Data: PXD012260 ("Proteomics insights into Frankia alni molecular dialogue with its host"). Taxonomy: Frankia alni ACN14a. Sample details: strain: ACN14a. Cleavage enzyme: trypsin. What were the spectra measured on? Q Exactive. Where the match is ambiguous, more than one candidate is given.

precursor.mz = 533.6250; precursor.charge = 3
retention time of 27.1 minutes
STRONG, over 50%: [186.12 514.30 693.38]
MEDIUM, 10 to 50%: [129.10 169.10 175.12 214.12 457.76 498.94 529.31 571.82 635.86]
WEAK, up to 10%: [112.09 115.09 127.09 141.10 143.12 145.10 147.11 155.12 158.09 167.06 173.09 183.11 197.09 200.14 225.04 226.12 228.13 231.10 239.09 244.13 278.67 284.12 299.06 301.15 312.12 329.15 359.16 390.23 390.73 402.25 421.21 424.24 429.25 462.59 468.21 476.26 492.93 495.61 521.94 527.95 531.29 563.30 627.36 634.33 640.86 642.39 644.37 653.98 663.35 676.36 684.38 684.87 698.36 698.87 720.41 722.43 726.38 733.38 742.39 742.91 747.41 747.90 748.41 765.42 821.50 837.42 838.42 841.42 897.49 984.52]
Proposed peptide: NVDKDLGGRIEAGVR [firm]
Molecular formula: C66H115N23O23
Mass error: -0.3 ppm
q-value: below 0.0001
Protein's organism: Frankia alni
Peak labels: y1 at 175.12; y4 at 402.25; y5 at 531.29; y6 at 644.37; y8^2 at 429.25; y9^2 at 457.76; y10^2 at 514.30; y11^2 at 571.82; y12^2 at 635.86; y12^3 at 424.24; y13^2 at 693.38; y13^3 at 462.59; y14^2 at 742.91; y14^3 at 495.61; b2 at 214.12; b3 at 329.15; b13^2 at 663.35; y1-17 at 158.09; y9-17 at 897.49; y11-17^2 at 563.30; y13-18^2 at 684.38; y13-17^2 at 684.87; b2-17 at 197.09; b3-17 at 312.12; a2 at 186.12; a3 at 301.15; parent-17^3 at 527.95; int(LGG) at 228.13; int(DK) at 244.13; int(DKD) at 359.16; imm. R-17 at 112.09